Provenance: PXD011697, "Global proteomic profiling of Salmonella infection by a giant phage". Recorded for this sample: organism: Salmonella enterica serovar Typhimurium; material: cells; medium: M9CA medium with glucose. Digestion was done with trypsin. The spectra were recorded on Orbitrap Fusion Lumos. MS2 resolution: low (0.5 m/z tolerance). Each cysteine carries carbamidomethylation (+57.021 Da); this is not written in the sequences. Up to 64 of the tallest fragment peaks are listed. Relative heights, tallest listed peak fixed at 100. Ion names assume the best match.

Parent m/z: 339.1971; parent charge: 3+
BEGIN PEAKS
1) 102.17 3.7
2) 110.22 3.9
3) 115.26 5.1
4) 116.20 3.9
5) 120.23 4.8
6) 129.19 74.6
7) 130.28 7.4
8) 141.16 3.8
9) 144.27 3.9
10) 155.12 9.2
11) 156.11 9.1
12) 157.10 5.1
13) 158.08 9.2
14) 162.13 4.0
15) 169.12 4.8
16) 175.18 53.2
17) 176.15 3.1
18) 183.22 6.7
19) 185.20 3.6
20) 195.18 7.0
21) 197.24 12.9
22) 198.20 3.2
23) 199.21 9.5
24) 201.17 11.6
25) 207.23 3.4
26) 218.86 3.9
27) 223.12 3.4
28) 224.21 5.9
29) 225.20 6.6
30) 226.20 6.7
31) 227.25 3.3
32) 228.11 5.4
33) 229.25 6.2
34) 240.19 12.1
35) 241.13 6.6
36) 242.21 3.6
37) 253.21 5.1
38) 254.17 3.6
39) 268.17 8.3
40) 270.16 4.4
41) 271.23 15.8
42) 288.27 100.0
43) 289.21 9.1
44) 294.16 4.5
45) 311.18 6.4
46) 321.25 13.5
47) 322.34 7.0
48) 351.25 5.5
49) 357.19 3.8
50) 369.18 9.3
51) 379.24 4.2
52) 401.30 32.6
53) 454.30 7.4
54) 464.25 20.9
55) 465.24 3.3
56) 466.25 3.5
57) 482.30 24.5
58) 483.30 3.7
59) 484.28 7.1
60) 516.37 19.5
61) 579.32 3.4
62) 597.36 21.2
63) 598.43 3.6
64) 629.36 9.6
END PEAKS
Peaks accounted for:
y1 +R 175.18
y2 +L 288.27
y3 +I 401.30
y3++ 201.17
y4 +D 516.37
y5 +L 629.36
y1-NH3 158.08
y2-NH3 271.23
b3-H2O 369.18
b4-H2O 482.30
b5-H2O 597.36
b5-H2O isotope 598.43
Best match: EEKLDILR
Probability: 0.99
Theoretical neutral mass: 1014.5710 Da
Precursor mass error: -1.5 ppm
Order taken from the database: E1-K3